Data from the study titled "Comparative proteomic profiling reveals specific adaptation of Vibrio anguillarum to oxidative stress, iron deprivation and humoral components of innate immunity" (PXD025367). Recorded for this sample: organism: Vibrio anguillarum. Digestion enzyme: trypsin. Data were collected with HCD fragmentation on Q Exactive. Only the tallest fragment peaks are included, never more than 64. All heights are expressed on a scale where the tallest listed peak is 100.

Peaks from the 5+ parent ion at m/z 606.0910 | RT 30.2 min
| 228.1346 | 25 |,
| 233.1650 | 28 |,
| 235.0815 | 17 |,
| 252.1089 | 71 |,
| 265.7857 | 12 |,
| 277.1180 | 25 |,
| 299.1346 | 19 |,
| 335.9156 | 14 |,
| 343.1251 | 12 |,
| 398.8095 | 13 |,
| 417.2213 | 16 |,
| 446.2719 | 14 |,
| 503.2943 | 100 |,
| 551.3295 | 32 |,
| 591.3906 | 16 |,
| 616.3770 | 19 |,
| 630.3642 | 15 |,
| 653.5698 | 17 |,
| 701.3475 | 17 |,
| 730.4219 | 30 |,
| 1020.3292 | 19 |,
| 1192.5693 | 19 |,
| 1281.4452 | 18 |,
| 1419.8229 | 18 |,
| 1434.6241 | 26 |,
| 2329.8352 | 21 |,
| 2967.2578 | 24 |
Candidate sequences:
  HNHGFM[+15.9949]WNEHLGYVLTC[+57.0215]PSNLGTGLR (prob. 0.60)
Assigned peaks:
- b2-NH3, 235.0815
- b2, 252.1089
- int. PSN, 299.1346
- y4, 446.2719
- y5, 503.2943
- y6, 616.3770
- y7, 730.4219